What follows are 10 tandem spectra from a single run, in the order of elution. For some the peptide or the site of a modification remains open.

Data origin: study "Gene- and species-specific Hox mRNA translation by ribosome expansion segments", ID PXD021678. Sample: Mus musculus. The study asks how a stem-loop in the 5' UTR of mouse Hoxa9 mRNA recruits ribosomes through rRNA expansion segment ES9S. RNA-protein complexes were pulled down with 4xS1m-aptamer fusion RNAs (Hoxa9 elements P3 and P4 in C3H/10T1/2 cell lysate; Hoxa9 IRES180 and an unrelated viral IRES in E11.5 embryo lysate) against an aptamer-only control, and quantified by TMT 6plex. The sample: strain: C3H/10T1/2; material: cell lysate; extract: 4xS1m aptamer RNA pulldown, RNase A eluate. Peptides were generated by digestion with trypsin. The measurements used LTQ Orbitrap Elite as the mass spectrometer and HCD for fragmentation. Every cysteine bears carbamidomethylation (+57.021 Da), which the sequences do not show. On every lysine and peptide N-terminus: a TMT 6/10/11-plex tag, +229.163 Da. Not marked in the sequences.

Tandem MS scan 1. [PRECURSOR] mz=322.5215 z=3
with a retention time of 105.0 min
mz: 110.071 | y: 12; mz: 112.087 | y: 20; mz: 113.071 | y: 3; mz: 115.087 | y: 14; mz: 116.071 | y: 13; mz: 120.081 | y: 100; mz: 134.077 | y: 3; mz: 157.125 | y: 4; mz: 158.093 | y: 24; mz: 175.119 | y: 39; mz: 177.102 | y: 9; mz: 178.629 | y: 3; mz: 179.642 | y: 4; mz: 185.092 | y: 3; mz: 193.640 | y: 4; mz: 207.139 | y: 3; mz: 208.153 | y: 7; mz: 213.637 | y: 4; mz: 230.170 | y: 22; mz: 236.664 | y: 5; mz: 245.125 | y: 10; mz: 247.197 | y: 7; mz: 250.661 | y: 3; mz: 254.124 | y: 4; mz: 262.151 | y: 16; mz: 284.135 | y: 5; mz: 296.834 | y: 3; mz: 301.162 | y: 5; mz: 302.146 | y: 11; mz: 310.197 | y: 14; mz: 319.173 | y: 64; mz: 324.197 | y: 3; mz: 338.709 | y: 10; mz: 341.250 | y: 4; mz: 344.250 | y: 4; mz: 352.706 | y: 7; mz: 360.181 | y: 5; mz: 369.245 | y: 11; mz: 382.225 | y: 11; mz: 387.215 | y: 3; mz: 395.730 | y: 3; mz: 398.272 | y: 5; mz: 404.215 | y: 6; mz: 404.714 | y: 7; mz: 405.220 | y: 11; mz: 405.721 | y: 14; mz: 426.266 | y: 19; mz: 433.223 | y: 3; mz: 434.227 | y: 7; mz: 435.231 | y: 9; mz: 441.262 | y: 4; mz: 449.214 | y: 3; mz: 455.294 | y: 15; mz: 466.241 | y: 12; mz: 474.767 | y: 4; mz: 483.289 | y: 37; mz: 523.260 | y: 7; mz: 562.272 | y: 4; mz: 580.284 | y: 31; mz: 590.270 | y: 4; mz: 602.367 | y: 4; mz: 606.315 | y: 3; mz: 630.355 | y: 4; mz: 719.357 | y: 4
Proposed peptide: RGGFGSR
ID confidence: secure
Theoretical neutral mass: 964.5406 Da
Backbone bonds with an ion: 6 of 6
Fragment ions: y1 175.12 | y2 262.15 | y3 319.17 | y4 466.24 | y5 523.26 | y6 580.28 | b1^2 193.64 | b3^2 250.66 | b4^2 324.20 | b5^2 352.71 | y1-17 158.09 | y2-17 245.13 | y3-18 301.16 | y3-17 302.15 | y4-17 449.21 | y6-18 562.27 | b2-17 426.27 | b2-17^2 213.64 | b3-17 483.29 | b4-17 630.36 | b6-18^2 387.22 | Imm-R-17 112.09 | Imm-F 120.08 | whole tag 230.17

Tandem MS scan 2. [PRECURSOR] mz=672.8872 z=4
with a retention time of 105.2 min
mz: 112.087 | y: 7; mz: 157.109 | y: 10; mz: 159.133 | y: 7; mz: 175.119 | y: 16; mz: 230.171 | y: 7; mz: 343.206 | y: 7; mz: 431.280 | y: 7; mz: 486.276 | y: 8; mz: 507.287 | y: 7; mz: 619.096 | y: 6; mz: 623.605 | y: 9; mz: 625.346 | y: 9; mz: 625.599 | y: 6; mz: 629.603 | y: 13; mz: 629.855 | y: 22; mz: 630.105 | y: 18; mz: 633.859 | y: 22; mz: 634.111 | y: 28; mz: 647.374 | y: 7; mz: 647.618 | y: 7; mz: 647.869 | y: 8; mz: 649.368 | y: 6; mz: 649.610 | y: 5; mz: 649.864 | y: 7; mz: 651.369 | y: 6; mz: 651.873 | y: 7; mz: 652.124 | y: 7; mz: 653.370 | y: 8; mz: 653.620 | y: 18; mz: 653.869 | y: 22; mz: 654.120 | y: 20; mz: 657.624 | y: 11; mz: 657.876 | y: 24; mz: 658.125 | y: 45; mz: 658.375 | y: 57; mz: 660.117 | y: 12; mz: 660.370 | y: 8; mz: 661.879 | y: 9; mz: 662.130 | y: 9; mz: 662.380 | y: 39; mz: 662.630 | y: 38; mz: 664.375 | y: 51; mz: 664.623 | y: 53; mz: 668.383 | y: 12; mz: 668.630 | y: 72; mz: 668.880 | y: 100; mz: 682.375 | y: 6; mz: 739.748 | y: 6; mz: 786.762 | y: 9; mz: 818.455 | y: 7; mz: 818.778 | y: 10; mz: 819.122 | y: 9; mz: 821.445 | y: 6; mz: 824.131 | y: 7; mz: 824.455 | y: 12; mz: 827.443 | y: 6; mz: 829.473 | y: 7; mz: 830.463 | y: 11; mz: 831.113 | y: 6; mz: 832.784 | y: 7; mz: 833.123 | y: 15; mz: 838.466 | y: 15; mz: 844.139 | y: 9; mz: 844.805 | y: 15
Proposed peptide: SRPETGRPRPKGPEGERPAR
ID confidence: uncertain
Fragment ions: y1 175.12 | y3 343.21 | y13^2 838.47 | b7^2 507.29 | b9^2 633.86 | y1-18 157.11 | y13-18^2 829.47 | b4-17 682.38 | b9-17^2 625.35 | precursor-18^4 668.38 | precursor-17^4 668.63 | Imm-R-17 112.09 | whole tag 230.17 | precursor-17^4 iso1 668.88

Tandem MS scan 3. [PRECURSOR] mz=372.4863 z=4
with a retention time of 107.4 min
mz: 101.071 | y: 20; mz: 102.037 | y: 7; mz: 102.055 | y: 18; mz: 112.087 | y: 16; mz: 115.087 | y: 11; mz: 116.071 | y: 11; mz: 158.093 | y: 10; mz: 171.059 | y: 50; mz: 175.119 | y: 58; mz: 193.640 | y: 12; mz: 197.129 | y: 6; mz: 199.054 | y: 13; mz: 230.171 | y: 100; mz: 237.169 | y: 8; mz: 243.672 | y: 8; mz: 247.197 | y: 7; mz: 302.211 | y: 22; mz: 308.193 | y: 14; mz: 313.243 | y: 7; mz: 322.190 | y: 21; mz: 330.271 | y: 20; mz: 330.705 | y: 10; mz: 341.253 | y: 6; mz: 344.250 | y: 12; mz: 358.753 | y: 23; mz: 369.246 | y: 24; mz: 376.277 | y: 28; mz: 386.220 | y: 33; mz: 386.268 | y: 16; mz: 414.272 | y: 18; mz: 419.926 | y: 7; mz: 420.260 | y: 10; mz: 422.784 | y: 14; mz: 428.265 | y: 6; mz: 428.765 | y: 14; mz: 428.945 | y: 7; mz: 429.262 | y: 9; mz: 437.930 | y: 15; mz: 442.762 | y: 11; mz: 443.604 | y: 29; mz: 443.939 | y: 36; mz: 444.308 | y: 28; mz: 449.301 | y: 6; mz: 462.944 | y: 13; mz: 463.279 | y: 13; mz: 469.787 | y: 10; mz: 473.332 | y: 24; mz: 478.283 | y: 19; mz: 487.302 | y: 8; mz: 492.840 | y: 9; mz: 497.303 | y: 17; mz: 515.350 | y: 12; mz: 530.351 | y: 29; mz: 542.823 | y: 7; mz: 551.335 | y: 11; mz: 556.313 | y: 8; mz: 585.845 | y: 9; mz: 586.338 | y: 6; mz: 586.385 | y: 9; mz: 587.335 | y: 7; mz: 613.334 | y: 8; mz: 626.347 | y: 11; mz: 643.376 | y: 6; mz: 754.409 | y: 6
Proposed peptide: RQEQIAKR
ID confidence: secure
Theoretical neutral mass: 1485.9145 Da
Backbone bonds with an ion: 7 of 7
Fragment ions: y1 175.12 | y3^2 302.21 | y4^2 358.75 | y5^2 422.78 | y6^2 487.30 | y7^2 551.34 | b1 386.27 | b1^2 193.64 | b3 643.38 | b3^2 322.19 | b4^2 386.22 | b5^2 442.76 | b6^2 478.28 | y1-17 158.09 | y2-17 515.35 | y3-17 586.39 | y5-17^2 414.27 | y7-17^2 542.82 | b2-17 497.30 | b3-17 626.35 | b4-17 754.41 | Imm-Q 101.07 | Imm-E 102.06 | Imm-R-17 112.09 | whole tag 230.17

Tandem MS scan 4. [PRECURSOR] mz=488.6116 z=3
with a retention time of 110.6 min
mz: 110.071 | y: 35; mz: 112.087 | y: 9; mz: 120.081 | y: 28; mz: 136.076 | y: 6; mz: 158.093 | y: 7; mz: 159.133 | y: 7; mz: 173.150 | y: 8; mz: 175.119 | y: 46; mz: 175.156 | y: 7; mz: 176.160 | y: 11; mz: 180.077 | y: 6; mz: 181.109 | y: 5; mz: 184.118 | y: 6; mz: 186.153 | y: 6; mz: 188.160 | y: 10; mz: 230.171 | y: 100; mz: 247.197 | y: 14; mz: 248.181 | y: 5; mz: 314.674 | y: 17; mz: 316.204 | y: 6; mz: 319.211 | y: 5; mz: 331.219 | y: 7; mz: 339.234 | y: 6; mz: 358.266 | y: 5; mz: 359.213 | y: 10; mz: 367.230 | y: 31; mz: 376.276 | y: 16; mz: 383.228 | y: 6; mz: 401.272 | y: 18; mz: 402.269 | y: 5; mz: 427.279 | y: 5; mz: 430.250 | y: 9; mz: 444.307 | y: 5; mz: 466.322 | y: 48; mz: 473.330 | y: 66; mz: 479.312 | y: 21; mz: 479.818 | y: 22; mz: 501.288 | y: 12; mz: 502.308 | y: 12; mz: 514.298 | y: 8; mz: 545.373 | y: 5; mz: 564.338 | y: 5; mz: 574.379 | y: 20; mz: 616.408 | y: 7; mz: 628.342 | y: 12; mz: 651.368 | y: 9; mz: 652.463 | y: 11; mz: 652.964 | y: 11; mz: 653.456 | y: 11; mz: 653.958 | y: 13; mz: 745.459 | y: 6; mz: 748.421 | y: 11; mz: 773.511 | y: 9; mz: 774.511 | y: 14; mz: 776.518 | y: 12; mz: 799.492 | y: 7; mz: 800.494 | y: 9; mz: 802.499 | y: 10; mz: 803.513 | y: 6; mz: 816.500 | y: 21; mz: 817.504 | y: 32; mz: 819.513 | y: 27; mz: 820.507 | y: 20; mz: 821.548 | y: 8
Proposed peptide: HFNAPSHIRR
ID confidence: secure
Theoretical neutral mass: 1462.8109 Da
Backbone bonds with an ion: 7 of 9
Fragment ions: y1 175.12 | y2 331.22 | y3 444.31 | y6^2 383.23 | b1 367.23 | b1^2 184.12 | b2 514.30 | b3 628.34 | b3^2 314.67 | y1-17 158.09 | y3-17 427.28 | y4-17 564.34 | y5-17 651.37 | y6-17 748.42 | a1 339.23 | Imm-H 110.07 | Imm-R-17 112.09 | Imm-F 120.08 | whole tag 230.17

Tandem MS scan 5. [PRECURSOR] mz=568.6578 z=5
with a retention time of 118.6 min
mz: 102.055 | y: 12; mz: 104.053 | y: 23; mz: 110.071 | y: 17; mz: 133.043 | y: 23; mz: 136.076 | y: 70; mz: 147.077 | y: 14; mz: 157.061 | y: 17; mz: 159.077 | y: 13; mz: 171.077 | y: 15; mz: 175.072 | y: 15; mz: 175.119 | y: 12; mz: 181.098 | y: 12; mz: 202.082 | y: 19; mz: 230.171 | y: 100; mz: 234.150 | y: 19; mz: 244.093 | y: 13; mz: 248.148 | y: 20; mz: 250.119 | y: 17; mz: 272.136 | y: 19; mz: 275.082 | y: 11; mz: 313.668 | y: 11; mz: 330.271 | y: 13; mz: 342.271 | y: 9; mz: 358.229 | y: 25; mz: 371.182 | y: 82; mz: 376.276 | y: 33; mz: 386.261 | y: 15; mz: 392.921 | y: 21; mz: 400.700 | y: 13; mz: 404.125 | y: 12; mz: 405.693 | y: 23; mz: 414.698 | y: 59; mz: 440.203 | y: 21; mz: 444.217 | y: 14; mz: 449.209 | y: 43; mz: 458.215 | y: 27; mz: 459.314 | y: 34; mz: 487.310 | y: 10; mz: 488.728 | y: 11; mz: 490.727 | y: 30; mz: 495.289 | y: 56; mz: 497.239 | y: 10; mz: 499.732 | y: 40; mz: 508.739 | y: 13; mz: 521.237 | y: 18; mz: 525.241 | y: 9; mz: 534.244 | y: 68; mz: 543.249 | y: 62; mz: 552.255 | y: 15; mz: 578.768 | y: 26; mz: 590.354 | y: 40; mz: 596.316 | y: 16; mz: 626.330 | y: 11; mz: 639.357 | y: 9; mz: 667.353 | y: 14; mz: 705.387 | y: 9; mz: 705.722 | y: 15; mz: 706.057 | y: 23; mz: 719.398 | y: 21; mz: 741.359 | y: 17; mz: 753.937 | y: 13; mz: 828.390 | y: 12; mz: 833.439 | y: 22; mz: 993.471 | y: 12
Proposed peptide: QHMDSSTSAASSSNYCNQMM(+15.99)K
ID confidence: uncertain
Competing matches: QHMDSSTSAASSSNYCNQM(+15.99)MK - uncertain
These differ only in where the modification sits.
Fragment ions for the first candidate: y1 376.28 | b1 358.23 | b2 495.29 | b2^2 248.15 | b3 626.33 | b3^2 313.67 | b4 741.36 | b4^2 371.18 | b5 828.39 | b5^2 414.70 | b6^2 458.22 | b7^2 508.74 | b8^2 552.26 | y2-64 459.31 | y3-64 590.35 | b5-18^2 405.69 | b6-18^2 449.21 | b7-18^2 499.73 | b8-18^2 543.25 | b9-18^2 578.77 | SS-28 internal 147.08 | SS-18 internal 157.06 | SA internal 159.08 | SS internal 175.07 | SN internal 202.08 | CN internal 275.08 | Imm-M 104.05 | Imm-H 110.07 | Imm-C(cam) 133.04 | Imm-Y 136.08 | whole tag 230.17

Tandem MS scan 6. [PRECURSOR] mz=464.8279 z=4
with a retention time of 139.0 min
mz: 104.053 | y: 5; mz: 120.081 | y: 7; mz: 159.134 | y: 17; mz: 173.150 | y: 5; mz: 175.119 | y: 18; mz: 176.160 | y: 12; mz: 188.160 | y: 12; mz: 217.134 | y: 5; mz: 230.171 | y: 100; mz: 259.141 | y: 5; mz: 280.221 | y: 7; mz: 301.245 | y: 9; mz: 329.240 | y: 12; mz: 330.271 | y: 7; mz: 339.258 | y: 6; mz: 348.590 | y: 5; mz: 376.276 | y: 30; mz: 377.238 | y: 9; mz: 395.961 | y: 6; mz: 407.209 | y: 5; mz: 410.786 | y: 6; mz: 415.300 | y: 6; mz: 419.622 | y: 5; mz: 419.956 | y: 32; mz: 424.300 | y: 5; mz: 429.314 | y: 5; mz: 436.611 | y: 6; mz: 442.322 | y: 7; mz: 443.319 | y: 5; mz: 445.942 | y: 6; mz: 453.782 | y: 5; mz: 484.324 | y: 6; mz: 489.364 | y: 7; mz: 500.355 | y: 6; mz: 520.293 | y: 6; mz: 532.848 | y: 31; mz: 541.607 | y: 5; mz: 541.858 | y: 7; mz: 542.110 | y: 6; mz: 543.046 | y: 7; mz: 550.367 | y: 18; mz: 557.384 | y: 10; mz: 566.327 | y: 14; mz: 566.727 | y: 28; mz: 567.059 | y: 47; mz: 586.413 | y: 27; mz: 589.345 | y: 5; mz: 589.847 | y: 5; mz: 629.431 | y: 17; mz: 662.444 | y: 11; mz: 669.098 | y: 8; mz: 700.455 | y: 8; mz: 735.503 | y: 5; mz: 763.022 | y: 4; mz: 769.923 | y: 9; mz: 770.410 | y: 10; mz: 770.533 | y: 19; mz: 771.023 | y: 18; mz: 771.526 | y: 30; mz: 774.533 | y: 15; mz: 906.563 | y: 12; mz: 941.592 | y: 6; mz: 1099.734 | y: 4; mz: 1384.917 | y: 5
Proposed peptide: VLKKNPLK
ID confidence: probable
Theoretical neutral mass: 1855.2794 Da
Backbone bonds with an ion: 6 of 7
Fragment ions: y1 376.28 | y2 489.36 | y3 586.41 | y4 700.46 | b1 329.24 | b2 442.32 | b5^3 424.30 | a1 301.25 | whole tag 230.17

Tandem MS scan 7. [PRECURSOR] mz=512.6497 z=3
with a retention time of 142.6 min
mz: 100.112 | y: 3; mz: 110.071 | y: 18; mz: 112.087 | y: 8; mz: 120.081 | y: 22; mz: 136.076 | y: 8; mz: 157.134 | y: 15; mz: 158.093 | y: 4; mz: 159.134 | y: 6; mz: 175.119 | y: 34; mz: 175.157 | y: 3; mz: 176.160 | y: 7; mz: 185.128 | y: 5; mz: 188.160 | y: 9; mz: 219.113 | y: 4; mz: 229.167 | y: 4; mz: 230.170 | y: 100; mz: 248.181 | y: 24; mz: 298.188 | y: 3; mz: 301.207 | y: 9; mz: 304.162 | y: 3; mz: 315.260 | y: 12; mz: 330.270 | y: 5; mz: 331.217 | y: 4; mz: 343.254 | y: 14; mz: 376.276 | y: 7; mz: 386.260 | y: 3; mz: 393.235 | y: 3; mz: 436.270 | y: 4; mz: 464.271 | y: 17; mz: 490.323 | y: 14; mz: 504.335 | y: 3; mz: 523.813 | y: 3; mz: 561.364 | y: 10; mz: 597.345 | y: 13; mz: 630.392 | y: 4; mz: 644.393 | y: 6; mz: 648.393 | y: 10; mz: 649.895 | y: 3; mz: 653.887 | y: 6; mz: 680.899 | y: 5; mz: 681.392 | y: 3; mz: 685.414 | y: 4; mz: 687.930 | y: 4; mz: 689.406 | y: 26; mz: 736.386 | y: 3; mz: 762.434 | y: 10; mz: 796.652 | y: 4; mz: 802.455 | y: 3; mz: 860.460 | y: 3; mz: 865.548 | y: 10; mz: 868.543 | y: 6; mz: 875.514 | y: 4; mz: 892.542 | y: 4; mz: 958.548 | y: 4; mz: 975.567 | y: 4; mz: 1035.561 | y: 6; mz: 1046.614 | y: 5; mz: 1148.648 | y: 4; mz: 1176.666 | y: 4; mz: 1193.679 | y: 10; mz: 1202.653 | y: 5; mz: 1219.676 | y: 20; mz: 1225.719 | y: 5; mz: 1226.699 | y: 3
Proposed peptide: IFASNLKER
ID confidence: secure
Theoretical neutral mass: 1534.9237 Da
Backbone bonds with an ion: 8 of 8
Fragment ions: y1 175.12 | y2 304.16 | y3^2 331.22 | y6 975.57 | y7 1046.61 | y7^2 523.81 | y8 1193.68 | y8^2 597.35 | b1 343.25 | b2 490.32 | b3 561.36 | b4 648.39 | b5 762.43 | b6 875.51 | y1-17 158.09 | y3-17 644.39 | y6-17 958.55 | y8-17 1176.67 | a1 315.26 | Imm-R-17 112.09 | Imm-F 120.08 | whole tag 230.17

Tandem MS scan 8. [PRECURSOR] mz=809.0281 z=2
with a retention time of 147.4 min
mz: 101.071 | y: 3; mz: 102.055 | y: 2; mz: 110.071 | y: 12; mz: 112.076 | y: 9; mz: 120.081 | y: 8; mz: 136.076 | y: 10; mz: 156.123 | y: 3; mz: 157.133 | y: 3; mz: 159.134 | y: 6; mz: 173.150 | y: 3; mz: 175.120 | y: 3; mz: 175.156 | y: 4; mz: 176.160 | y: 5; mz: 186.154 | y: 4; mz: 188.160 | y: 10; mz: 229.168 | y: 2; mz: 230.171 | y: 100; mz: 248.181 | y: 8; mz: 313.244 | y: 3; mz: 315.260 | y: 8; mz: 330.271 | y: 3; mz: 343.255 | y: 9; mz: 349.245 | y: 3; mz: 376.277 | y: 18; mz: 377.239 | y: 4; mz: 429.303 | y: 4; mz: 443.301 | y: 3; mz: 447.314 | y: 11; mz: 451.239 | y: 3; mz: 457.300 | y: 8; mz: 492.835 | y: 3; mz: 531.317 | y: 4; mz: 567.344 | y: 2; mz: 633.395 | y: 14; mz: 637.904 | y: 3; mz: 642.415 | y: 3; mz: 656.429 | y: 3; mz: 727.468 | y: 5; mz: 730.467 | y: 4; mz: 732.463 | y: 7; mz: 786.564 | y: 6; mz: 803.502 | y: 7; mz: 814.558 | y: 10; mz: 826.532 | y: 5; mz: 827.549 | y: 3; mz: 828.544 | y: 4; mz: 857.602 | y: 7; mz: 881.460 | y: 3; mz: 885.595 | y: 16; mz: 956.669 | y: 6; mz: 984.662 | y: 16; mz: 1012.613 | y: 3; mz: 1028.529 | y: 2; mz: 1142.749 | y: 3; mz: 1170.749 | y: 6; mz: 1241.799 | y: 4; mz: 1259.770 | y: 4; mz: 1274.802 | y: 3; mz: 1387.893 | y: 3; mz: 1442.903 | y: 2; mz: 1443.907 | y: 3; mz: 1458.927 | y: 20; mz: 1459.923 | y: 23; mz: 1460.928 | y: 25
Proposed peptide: LNKAVWAK
ID confidence: secure
Theoretical neutral mass: 1616.0382 Da
Backbone bonds with an ion: 7 of 7
Fragment ions: y1 376.28 | y2 447.31 | y3 633.40 | y4 732.46 | y5 803.50 | y7 1274.80 | y7^2 637.90 | b1 343.26 | b2 457.30 | b3 814.56 | b4 885.60 | b4^2 443.30 | b5 984.66 | b5^2 492.84 | b6 1170.75 | a1 315.26 | a2 429.30 | a3 786.56 | a4 857.60 | a5 956.67 | a6 1142.75 | NKAV internal 642.42 | whole tag 230.17

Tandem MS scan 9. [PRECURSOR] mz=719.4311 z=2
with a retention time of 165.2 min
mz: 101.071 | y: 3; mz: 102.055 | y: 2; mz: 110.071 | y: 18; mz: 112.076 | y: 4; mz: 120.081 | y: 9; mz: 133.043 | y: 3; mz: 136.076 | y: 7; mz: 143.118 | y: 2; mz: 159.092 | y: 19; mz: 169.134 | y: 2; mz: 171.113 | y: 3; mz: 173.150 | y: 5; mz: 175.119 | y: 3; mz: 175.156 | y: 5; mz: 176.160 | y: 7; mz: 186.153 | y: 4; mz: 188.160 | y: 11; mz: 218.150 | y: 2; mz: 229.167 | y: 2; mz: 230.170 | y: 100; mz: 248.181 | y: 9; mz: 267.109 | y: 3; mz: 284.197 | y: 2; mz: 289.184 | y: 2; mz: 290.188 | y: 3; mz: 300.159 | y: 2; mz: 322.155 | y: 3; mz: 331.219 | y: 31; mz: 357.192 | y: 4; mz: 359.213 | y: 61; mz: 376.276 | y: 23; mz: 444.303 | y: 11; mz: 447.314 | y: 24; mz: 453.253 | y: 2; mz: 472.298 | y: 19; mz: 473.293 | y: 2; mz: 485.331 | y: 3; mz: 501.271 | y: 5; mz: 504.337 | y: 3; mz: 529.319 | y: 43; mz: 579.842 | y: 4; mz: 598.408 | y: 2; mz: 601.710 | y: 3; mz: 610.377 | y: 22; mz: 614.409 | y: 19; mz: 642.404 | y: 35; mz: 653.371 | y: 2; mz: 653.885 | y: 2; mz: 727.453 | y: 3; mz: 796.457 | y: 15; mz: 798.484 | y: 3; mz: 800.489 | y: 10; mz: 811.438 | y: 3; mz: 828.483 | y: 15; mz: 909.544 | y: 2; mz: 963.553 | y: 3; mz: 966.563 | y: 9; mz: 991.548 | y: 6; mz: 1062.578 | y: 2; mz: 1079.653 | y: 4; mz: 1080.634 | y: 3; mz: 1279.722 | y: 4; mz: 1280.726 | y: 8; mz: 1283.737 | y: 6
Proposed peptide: EIGLWYAK
ID confidence: secure
Theoretical neutral mass: 1436.8433 Da
Backbone bonds with an ion: 7 of 7
Fragment ions: y1 376.28 | y2 447.31 | y3 610.38 | y4 796.46 | y5 909.54 | y6 966.56 | y7 1079.65 | b1 359.21 | b2 472.30 | b3 529.32 | b4 642.40 | b5 828.48 | b6 991.55 | b7 1062.58 | a1 331.22 | a2 444.30 | a4 614.41 | a5 800.49 | a6 963.55 | IG-28 internal 143.12 | IG internal 171.11 | IGL internal 284.20 | GLW internal 357.19 | Imm-E 102.06 | Imm-Y 136.08 | Imm-W 159.09 | whole tag 230.17

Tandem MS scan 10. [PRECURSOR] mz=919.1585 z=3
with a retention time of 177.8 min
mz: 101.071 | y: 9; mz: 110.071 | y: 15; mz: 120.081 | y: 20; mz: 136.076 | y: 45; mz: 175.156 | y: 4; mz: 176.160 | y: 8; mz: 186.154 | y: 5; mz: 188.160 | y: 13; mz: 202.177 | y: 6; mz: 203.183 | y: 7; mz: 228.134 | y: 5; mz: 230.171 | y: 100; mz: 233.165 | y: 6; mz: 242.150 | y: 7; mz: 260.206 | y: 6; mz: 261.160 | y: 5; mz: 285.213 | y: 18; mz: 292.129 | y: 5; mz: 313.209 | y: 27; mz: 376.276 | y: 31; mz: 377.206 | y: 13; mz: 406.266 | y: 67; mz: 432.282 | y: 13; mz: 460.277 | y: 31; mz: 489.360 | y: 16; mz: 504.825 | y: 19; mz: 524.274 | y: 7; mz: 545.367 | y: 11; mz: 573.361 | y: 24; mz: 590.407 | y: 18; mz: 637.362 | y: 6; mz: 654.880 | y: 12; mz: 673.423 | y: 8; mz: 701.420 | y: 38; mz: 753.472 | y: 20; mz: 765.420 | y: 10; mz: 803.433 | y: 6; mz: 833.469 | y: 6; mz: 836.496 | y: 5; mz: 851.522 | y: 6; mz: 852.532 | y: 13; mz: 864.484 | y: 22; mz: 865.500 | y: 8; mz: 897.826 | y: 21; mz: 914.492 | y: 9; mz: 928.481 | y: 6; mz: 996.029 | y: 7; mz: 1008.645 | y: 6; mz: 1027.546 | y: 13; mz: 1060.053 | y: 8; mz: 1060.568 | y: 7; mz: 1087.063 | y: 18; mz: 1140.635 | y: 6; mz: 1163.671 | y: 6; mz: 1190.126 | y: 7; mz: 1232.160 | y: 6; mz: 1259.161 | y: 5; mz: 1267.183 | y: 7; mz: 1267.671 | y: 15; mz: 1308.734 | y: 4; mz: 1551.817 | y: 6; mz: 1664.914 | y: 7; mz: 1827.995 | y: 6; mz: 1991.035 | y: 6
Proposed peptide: M(+15.99)FLQYYLNEQGDRVYTLK
ID confidence: secure
Theoretical neutral mass: 2754.4457 Da
Backbone bonds with an ion: 14 of 17
Fragment ions: y1 376.28 | y2 489.36 | y3 590.41 | y4 753.47 | y5 852.53 | y6 1008.65 | y6^2 504.83 | y9 1308.73 | y9^2 654.88 | y11 1551.82 | y12 1664.91 | y13 1828.00 | y13^2 914.49 | y14 1991.04 | y14^2 996.03 | y15^2 1060.05 | y17^2 1190.13 | b1 377.21 | b2 524.27 | b3 637.36 | b4 765.42 | b5 928.48 | y8-17 1163.67 | b2-64 460.28 | b3-64 573.36 | b4-64 701.42 | b5-64 864.48 | b6-64 1027.55 | b7-64 1140.64 | precursor-64^3 897.83 | Imm-Q 101.07 | Imm-F 120.08 | Imm-Y 136.08 | whole tag 230.17